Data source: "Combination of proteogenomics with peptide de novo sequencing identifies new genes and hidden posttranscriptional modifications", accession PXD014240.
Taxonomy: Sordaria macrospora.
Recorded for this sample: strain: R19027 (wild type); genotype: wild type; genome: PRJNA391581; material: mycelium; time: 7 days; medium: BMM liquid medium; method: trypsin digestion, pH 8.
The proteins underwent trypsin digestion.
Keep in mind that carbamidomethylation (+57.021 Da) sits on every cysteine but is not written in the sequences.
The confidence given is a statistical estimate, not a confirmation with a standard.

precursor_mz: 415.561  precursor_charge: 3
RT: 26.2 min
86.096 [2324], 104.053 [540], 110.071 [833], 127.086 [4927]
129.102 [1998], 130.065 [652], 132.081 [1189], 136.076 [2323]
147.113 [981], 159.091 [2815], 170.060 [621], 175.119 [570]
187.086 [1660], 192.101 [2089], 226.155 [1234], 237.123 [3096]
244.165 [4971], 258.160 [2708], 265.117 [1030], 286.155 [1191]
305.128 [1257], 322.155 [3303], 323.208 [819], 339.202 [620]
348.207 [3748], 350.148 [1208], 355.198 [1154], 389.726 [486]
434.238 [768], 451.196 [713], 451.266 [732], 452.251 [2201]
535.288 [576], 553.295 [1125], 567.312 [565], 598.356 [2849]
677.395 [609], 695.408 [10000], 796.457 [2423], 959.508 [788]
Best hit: VWYTPPKEPK, confident
Formula: C61H89N13O15
Calculated monoisotopic mass: 1243.6601 Da
Share of listed intensity explained: 71%
Bond coverage: 6 of 9
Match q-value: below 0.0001
Taxon: Sordaria macrospora
Precursor neutral mass: 1243.661 Da
Residues whose order the peaks leave open: V1-W2, P6-E8
Fragment annotation:
m/z 129.10: y1-H2O
m/z 136.08: immonium Y
m/z 147.11: y1
m/z 159.09: immonium W
m/z 226.16: y2-H2O
m/z 237.12: int YT-CO
m/z 244.17: y2
m/z 258.16: a2
m/z 265.12: int YT
m/z 286.16: b2
m/z 322.16: int WY-CO
m/z 323.21: int PPK
m/z 339.20: y6-H2O++
m/z 348.21: y6++
m/z 350.15: int WY
m/z 355.20: y3-H2O
m/z 389.73: y7-H2O++
m/z 451.20: int WYT
m/z 452.25: int PPKE
m/z 598.36: y5
m/z 677.40: y6-H2O
m/z 695.41: y6
m/z 796.46: y7